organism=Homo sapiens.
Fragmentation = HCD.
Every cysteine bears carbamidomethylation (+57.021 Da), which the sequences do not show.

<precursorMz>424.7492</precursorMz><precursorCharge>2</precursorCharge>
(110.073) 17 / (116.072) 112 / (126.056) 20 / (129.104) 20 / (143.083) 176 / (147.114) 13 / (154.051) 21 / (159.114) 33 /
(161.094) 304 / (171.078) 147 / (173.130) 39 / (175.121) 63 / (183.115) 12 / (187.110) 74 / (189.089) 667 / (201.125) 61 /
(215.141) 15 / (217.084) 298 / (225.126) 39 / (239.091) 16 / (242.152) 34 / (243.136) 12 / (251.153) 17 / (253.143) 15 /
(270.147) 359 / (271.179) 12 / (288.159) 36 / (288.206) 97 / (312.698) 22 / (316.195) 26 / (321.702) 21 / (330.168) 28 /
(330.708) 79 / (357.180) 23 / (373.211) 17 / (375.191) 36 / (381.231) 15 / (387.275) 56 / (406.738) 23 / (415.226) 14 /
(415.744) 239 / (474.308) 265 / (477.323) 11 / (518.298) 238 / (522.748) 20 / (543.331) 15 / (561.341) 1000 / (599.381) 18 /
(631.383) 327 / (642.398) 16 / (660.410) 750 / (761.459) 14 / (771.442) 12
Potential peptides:
* STVSSVLR (0.99)
Modified residues: none | Formula: C35H65N11O13 | Mass error: +8.8 ppm | Observed mass: 847.484 Da | Stretches of unproven order: none
Explained peaks: int VS-CO (159.114); a2 (161.094); b2-H2O (171.078); int TV-CO (173.130); y1 (175.121); int TV-H2O (183.115); int VS (187.110); b2 (189.089); int TV (201.125); b3-H2O (270.147); y2-NH3 (271.179); b3 (288.159); y2 (288.206); y6-H2O^2 (321.702); y6^2 (330.708); b4-H2O (357.180); int VSSV (373.211); b4 (375.191); y7^2 (381.231); y3 (387.275); parent-H2O^2 (415.744); y4 (474.308); y5-H2O (543.331); y5 (561.341); y6-H2O (642.398); y6 (660.410); y7 (761.459)